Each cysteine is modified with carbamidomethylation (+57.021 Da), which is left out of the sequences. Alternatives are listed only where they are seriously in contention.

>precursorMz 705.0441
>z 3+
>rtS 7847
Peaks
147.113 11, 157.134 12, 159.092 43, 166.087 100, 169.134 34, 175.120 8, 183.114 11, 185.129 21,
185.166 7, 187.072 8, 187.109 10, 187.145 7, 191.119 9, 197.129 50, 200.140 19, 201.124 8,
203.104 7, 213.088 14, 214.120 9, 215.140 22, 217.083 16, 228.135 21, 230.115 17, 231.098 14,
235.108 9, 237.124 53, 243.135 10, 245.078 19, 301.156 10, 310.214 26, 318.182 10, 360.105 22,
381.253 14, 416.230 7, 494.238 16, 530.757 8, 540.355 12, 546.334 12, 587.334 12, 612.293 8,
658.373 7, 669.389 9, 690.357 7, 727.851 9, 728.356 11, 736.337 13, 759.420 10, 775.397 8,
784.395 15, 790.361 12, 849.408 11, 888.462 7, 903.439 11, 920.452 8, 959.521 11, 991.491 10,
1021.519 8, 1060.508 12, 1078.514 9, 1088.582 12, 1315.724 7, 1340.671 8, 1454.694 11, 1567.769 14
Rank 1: IDHQPVTEASYVNIPVIAF (confident)
PTMs: none; Theoretical neutral mass: 2112.0892 Da; Share of listed intensity explained: 38%; Cleavages seen: 10 of 18; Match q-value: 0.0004; Source protein: Small ribosomal subunit protein uS2 (v1g198553, A7RKS5); Organism: Nematostella vectensis; Observed mass: 2112.110 Da
Labelled peaks: y1 166.087, a2 201.124, y2 237.124, int IPV 310.214, int PVIA 381.253, b4 494.238, b10-H2O 2+ 530.757, y5 546.334, b11-H2O 2+ 612.293, b6 690.357, b13 2+ 727.851, b13 2+ 13C 728.356, b14-H2O 2+ 775.397, b14 2+ 784.395, b8 920.452, b9 991.491, b10-H2O 1060.508, b10 1078.514, b12 1340.671, b13 1454.694, b14 1567.769

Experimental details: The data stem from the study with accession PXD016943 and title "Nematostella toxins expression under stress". Sampled organism(s): Nematostella vectensis. Conditions of this sample: material: whole polyps (3 females pooled); strain: North Carolina population; treatment: control (20 °C, normal conditions). The proteins were cleaved with trypsin. The peptide ions were fragmented by HCD; the mass spectrometer was Q Exactive.